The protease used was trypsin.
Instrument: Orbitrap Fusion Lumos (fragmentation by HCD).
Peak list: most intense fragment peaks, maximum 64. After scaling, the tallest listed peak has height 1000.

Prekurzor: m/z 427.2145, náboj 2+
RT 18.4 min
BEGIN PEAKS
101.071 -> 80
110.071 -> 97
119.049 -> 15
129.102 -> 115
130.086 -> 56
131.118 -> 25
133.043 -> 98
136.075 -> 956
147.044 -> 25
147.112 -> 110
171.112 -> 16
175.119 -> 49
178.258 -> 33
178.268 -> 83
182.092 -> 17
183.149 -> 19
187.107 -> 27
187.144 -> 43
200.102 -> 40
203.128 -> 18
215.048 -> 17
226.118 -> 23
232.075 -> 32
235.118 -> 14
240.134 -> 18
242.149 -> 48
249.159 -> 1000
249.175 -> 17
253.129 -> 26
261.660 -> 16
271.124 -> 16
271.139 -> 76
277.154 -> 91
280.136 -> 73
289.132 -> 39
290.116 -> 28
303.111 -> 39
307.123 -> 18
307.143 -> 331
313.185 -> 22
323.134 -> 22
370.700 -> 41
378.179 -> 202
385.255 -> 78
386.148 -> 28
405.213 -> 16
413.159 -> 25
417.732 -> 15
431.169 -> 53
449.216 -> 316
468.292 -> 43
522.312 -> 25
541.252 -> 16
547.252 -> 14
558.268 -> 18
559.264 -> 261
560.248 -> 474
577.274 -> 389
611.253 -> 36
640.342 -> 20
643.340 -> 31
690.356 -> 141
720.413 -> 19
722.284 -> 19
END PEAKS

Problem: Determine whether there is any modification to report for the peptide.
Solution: Yes, record carbamidomethylation on C6.

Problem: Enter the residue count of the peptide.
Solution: It contains 7 residues.

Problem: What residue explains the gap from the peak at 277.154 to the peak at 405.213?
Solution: The distance between the peaks is 128.059, which fits the residue mass of glutamine (Q), 128.059.

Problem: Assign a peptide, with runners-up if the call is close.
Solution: YIQAAC(+57.02)K, 0.99

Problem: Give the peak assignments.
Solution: [(147.112, "y1"), (307.143, "y2"), (378.179, "y3"), (449.216, "y4"), (577.274, "y5"), (690.356, "y6"), (277.154, "b2"), (405.213, "b3"), (129.102, "y1-H2O"), (130.086, "y1-NH3"), (289.132, "y2-H2O"), (290.116, "y2-NH3"), (560.248, "y5-NH3"), (249.159, "a2"), (200.102, "int. QA"), (232.075, "int. AC(+57.02)"), (242.149, "int. IQ"), (271.139, "int. QAA"), (303.111, "int. AAC(+57.02)"), (313.185, "int. IQA"), (431.169, "int. QAAC(+57.02)"), (101.071, "imm Q"), (133.043, "imm C(cam)"), (136.075, "imm Y")]